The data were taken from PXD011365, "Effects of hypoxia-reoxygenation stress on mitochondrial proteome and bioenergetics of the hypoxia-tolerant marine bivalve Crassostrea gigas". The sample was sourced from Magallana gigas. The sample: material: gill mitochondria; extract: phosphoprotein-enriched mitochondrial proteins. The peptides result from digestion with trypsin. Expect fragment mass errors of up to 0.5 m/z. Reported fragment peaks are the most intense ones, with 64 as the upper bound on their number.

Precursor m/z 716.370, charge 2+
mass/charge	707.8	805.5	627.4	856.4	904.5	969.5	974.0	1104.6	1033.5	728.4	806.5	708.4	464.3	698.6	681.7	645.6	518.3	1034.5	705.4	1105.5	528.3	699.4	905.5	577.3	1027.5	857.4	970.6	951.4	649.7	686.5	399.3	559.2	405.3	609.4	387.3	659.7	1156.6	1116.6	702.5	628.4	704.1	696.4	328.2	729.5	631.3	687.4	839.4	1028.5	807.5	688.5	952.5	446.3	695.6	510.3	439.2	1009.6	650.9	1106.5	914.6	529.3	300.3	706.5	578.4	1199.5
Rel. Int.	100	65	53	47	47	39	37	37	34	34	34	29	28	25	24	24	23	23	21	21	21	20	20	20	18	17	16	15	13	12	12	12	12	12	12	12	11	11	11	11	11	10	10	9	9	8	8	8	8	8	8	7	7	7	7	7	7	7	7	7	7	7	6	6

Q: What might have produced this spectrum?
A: AAGGAAEVSSILEEK
Confidence in the match: 99%

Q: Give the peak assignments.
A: 328.2: b5, 387.3: y3-H2O, 399.3: b6, 405.3: y3, 510.3: b7-H2O, 518.3: y4, 528.3: b7, 529.3: b7 iso1, 609.4: b8-H2O, 627.4: b8, 628.4: b8 iso1, 631.3: y5, 645.6: y13++, 696.4: b9-H2O, 707.8: parent-H2O++, 805.5: y7, 806.5: y7 iso1, 904.5: y8, 905.5: y8 iso1, 914.6: b11, 1009.6: b12-H2O, 1027.5: b12, 1028.5: b12 iso1, 1033.5: y9, 1034.5: y9 iso1, 1104.6: y10, 1105.5: y10 iso1, 1156.6: b13

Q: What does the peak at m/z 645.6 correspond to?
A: The signal at m/z 645.6 corresponds to y13++, namely the last 13 residues (GGAAEVSSILEEK), charge 2+.

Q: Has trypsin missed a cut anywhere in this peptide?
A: There are none.

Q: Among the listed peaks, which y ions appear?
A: y3, y4, y5, y7, y8, y9, y10 and y13.

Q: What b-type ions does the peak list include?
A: b5, b6, b7, b8, b11, b12 and b13.